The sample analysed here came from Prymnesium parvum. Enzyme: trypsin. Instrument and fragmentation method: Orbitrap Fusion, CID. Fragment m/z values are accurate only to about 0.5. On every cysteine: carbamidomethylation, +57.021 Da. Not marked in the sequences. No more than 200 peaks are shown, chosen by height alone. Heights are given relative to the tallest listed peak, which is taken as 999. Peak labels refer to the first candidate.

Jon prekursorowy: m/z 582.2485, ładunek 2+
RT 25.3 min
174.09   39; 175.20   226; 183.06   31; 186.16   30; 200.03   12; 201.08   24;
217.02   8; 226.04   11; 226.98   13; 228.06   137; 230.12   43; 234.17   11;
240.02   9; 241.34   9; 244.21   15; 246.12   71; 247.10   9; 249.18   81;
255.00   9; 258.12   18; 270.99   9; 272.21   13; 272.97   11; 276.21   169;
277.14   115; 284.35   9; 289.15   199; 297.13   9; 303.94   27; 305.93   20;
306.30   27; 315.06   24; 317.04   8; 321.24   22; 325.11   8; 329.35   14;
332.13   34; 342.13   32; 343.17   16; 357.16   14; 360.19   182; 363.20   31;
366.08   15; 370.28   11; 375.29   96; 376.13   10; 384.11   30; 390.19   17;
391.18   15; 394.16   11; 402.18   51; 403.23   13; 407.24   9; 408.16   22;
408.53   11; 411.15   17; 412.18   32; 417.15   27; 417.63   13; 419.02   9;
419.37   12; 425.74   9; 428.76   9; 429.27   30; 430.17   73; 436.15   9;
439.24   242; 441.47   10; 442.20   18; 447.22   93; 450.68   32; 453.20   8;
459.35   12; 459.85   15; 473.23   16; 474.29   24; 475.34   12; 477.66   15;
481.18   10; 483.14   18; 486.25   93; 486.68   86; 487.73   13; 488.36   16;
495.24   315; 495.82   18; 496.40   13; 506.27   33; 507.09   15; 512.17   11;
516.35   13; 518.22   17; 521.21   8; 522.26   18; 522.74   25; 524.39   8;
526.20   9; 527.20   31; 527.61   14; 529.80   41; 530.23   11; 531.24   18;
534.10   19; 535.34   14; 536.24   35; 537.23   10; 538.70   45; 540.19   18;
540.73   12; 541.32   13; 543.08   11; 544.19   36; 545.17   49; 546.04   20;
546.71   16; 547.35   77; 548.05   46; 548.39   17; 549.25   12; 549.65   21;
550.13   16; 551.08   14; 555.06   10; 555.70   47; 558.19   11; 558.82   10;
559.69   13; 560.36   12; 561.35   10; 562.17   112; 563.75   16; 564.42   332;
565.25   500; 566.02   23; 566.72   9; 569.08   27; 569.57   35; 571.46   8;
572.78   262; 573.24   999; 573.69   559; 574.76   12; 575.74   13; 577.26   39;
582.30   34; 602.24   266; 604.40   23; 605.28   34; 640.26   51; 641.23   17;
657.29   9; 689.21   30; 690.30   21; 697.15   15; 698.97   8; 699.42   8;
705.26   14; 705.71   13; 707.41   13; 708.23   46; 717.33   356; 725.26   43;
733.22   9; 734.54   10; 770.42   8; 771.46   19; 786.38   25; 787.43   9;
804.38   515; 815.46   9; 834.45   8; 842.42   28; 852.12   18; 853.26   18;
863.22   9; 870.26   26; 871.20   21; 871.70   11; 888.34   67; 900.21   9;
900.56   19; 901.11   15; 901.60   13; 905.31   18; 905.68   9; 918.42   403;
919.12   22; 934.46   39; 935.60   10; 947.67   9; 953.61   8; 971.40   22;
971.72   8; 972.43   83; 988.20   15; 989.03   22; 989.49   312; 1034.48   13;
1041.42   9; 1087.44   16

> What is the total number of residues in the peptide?
It has 10 residues.

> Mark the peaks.
276.21 y2 +TR, 439.24 y3 +Y, 602.24 y4 +Y, 717.33 y5 +D, 804.38 y6 +S, 918.42 y7 +N, 989.49 y8 +A, 495.24 y8++, 246.12 b3 +SSA, 360.19 b4 +N, 447.22 b5 +S, 562.17 b6 +D, 725.26 b7 +Y, 888.34 b8 +Y, 786.38 y6-H2O, 486.25 y8-H2O++, 228.06 b3-H2O, 342.13 b4-H2O, 429.27 b5-H2O, 430.17 b5-NH3, 544.19 b6-H2O, 545.17 b6-NH3, 708.23 b7-NH3, 332.13 a4, 175.20 y1 or b2, 972.43 b9-NH3 or y8-NH3, 573.24 parent-H2O++, 546.04 b6-NH3 iso1, 787.43 y6-H2O iso1

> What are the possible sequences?
SSANSDYYTR (99%)

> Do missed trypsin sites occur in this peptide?
Zero.

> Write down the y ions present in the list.
y2, y3, y4, y5, y6, y7 and y8.